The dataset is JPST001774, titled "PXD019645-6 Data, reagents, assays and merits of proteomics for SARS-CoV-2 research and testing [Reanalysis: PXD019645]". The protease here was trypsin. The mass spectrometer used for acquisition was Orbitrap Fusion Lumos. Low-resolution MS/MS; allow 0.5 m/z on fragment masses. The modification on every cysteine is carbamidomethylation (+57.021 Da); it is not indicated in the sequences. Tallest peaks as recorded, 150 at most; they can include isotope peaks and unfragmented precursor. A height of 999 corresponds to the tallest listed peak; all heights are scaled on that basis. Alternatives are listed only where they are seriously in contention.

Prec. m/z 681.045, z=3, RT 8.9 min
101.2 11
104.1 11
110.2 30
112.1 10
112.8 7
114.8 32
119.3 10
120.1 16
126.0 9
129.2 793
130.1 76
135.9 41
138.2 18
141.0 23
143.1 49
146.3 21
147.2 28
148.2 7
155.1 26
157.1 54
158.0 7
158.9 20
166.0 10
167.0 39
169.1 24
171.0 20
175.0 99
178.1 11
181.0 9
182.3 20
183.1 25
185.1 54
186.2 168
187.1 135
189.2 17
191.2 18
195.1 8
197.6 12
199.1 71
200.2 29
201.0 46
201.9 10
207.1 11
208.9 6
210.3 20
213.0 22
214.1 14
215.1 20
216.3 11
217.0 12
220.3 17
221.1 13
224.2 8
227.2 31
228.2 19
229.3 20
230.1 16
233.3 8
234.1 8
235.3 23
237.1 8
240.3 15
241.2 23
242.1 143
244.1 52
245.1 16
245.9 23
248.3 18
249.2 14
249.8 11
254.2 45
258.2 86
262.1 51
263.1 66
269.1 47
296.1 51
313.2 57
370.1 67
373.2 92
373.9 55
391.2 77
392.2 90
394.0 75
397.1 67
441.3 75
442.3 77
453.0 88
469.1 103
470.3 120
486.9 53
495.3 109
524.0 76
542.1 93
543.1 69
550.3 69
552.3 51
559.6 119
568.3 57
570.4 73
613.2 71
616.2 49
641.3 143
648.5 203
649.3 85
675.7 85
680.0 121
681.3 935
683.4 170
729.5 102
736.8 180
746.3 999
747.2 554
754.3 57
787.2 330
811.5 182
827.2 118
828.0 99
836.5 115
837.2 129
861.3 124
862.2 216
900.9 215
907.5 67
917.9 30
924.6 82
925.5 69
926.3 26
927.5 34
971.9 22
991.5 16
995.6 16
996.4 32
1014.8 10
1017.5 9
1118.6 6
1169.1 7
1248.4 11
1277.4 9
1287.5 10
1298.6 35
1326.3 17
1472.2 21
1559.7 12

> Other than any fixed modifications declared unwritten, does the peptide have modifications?
No, none to report.

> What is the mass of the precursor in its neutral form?
Computed: 2040.113 Da. Method: (m/z − 1.00728) × 3.

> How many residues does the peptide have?
A total of 20 residues.

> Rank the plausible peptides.
  AGIKVTIAGLAGKDPVQCSR: high

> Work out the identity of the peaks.
129.2 = b2 | 157.1 = y1-H2O | 175.0 = y1 | 242.1 = b3 | 244.1 = y2-H2O | 262.1 = y2 | 370.1 = b4 | 373.2 = y10+++ | 441.3 = a5 | 495.3 = y8++ | 559.6 = y10++ | 570.4 = b6 | 648.5 = b14++ | 649.3 = y5 | 683.4 = b7 | 736.8 = y14++ | 746.3 = y6 | 747.2 = y6 isotope | 754.3 = b8 | 787.2 = y15++ | 811.5 = b9 | 836.5 = y16++ | 861.3 = y7 | 900.9 = y17++ | 907.5 = b10-NH3 | 924.6 = b10 | 995.6 = b11